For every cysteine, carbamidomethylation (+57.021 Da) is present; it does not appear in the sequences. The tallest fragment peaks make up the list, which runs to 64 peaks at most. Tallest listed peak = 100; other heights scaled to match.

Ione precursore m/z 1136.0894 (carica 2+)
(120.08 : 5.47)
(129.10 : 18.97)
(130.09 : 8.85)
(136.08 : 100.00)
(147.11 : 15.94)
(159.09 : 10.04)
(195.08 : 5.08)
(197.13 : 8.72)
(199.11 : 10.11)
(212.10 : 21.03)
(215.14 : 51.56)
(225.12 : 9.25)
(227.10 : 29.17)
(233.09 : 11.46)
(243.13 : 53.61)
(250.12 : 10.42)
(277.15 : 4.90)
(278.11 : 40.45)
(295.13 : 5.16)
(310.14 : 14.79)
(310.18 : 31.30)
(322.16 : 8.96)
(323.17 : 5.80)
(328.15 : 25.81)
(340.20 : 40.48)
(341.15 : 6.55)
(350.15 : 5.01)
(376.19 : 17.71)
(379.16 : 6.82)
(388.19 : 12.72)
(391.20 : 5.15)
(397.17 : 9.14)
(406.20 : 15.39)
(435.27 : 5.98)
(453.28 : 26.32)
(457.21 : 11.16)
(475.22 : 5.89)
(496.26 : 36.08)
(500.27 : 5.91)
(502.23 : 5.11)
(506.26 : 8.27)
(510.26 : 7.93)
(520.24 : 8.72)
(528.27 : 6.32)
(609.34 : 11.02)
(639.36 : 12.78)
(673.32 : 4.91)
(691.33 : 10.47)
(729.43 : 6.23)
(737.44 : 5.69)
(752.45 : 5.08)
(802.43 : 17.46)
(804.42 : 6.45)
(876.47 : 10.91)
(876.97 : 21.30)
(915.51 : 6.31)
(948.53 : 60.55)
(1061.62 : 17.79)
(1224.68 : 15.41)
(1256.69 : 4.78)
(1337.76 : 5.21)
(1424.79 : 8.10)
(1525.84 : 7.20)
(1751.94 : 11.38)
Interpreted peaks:
| m/z | ion |
|---|---|
| 136.08 | Y immonium |
| 948.53 | y7 |
| 243.13 | b2 |
| 215.14 | a2 |
| 340.20 | int. PNK |
| 278.11 | int. YN |
| 496.26 | y3 |
| 310.18 | y2 |
| 227.10 | int. PE |
| 453.28 | int. LPNK |
| 328.15 | int. PET |
| 876.97 | y14^2 iso1 |
| 212.10 | int. NP |
| 129.10 | y1-H2O |
| 1061.62 | y8 |
| 802.43 | int. PNKIWY |
| 147.11 | y1 |
| 1224.68 | y9 |
| 406.20 | b3 |
| 310.14 | int. PET-H2O |
| 639.36 | int. PNKIW |
| 388.19 | b3-H2O |
| 1751.94 | y14 |
| 609.34 | y4 |
| 876.47 | y14^2 |
| 691.33 | int. PETSLY |
| 250.12 | int. YN-CO |
| 199.11 | int. PE-CO |
| 159.09 | W immonium |
| 225.12 | b2-H2O |
| 322.16 | int. WY-CO |
| 130.09 | y1-NH3 |
| 520.24 | b4 |
| 1424.79 | y11 |
| 1525.84 | y12 |
| 341.15 | int. NPE |
| 528.27 | int. PETSL |
| 737.44 | y5 |
| 1337.76 | y10 |
| 391.20 | int. LYN |
| 502.23 | b4-H2O |
| 350.15 | int. WY |
| 277.15 | int. LY |
Rank 1: ELYNPETSLYLPNKIWYK
Est. probability: 99%
Formula: C109H159N23O30; Monoisotopic mass: 2270.1623 Da; Error: +0.8 ppm; Intensity explained: 85%; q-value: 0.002; Observed mass: 2270.164 Da; Cleavage: one end was not made by the enzyme

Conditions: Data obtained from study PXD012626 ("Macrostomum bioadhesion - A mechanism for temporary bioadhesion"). The sample under study is from Macrostomum lignano. The sample: strain: DV1. Digestion of the proteins employed trypsin. Instrument: Q Exactive (fragmentation by HCD).